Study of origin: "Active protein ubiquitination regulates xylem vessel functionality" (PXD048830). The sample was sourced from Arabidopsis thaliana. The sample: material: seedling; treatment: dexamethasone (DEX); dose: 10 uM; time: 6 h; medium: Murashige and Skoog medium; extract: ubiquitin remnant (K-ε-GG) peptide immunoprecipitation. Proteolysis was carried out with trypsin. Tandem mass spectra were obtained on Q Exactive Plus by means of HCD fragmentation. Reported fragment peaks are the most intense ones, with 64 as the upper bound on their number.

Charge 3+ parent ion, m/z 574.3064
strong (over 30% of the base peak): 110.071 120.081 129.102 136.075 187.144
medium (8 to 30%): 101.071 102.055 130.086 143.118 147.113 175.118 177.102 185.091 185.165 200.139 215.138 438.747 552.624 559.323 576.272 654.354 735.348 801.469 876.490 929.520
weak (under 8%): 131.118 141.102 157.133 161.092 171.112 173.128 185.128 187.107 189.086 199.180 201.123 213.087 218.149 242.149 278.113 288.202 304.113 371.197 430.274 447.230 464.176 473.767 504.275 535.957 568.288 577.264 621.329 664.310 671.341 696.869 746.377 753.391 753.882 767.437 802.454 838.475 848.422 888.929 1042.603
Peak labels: imm(H) at 110.071, y1-H2O at 129.102, y1 at 147.113, imm(Q) at 101.071, y5 at 654.354, a2 at 185.091, y1-NH3 at 130.086, imm(E) at 102.055, b2 at 213.087, y6 at 767.437, y14+++ at 535.957, y7 at 838.475
Hits: {"DPSGK[GG]AVNALEQHIK": 0.90}
Chemical formula: C73H121N23O25
Calculated mass: 1719.8904 Da
Precursor mass error: +4.0 ppm
Share of listed intensity explained: 23%
Precursor neutral mass: 1719.897 Da